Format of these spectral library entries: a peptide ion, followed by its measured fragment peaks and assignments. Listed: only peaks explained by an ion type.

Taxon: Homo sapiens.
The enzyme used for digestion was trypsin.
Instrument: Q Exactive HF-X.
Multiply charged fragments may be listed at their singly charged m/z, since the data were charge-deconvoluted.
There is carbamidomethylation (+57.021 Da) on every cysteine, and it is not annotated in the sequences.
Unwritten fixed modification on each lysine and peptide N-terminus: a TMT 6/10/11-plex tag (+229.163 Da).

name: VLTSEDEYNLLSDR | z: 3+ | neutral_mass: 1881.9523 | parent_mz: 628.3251
ProductMz,Rel. Int.,Ion
136.076,1.000,imm(Y)
175.120,0.668,y1
230.171,0.629,tag ion
874.475,0.359,b6
490.264,0.326,y4
102.055,0.320,imm(E)
329.240,0.288,b1
377.179,0.267,y3
1003.518,0.250,b7
442.324,0.250,b2
717.391,0.218,y6
543.372,0.202,b3
759.448,0.143,b5
630.404,0.140,b4
245.078,0.133,internal ED
301.245,0.114,a1
158.093,0.108,y1-NH3
612.394,0.103,b4-H2O
880.455,0.093,y7
975.523,0.083,a7
278.114,0.078,internal YN
360.152,0.077,y3-NH3
525.362,0.074,b3-H2O
217.083,0.074,internal SE
700.363,0.074,y6-NH3
END
Assignment confidence: near certain

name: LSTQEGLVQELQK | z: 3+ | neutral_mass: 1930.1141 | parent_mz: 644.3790
ProductMz,Rel. Int.,Ion
230.171,1.000,tag ion
845.459,0.694,b6
430.287,0.519,b2
376.277,0.516,y1
504.335,0.416,y2
617.420,0.247,y3
788.437,0.231,b5
659.394,0.185,b4
930.549,0.179,a7
101.071,0.177,imm(Q)
746.463,0.152,y4
958.544,0.147,b7
343.255,0.141,b1
102.055,0.128,imm(E)
874.523,0.117,y5
END
Assignment confidence: near certain

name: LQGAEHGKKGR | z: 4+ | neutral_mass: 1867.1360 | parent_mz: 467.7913
ProductMz,Rel. Int.,Ion
230.171,1.000,tag ion
175.119,0.493,y1
110.071,0.462,imm(H)
728.417,0.320,b5
1003.679,0.272,y5
528.335,0.269,b3
1525.900,0.244,y10
599.373,0.195,b4
343.256,0.172,b1
102.055,0.113,imm(E)
112.087,0.111,imm(R-NH3)
101.071,0.109,imm(Q)
158.093,0.108,y1-NH3
END
Assignment confidence: near certain